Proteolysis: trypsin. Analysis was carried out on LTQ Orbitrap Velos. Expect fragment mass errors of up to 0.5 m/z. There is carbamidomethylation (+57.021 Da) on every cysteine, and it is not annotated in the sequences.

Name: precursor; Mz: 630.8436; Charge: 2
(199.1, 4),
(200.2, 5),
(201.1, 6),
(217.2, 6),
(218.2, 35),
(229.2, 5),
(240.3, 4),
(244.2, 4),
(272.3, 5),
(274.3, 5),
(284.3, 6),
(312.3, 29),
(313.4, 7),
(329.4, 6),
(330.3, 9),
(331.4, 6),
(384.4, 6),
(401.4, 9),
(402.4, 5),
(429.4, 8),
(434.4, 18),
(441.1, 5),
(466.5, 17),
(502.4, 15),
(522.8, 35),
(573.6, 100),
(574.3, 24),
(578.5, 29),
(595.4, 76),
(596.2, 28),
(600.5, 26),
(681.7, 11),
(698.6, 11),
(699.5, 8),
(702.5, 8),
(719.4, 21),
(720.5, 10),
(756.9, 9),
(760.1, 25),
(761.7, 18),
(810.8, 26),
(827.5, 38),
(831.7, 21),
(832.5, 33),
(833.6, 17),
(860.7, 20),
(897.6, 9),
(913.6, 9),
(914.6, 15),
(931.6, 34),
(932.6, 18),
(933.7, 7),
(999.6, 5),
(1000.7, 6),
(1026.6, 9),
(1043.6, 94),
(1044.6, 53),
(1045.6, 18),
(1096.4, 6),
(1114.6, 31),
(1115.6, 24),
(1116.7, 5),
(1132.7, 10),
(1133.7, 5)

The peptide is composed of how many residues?
11 amino acid residues.

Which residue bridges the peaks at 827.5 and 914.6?
Subtraction gives 87.1, which matches the residue mass of serine (S) (87.0).

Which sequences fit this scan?
* DTIVLRESEAK, probability 0.99

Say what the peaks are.
199.1 b(2)-H2O | 200.2 y(2)-H2O | 201.1 y(2)-NH3 | 217.2 b(2) | 218.2 y(2) | 312.3 b(3)-H2O | 329.4 y(3)-H2O | 330.3 b(3) | 429.4 b(4) | 434.4 y(4) | 466.5 y(8) 2+ | 522.8 y(9) 2+ or b(9) 2+ | 573.6 y(10) 2+ | 698.6 b(6) | 702.5 y(6)-NH3 | 719.4 y(6) | 720.5 y(6) isotope | 827.5 b(7) | 832.5 y(7) | 833.6 y(7) isotope | 897.6 b(8)-NH3 | 913.6 y(8)-H2O | 914.6 b(8) | 931.6 y(8) | 932.6 y(8) isotope | 1026.6 b(9)-NH3 | 1043.6 b(9) | 1114.6 b(10) | 1115.6 b(10) isotope

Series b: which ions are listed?
b2, b3, b4, b6, b7, b8, b9 and b10.

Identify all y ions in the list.
y2, y4, y6, y7, y8 and y10.

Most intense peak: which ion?
The peak at m/z 573.6 is y(10) 2+: the last 10 residues (TIVLRESEAK), charge 2+.

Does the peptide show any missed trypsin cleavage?
Cleavage did not occur after R6; the total is 1.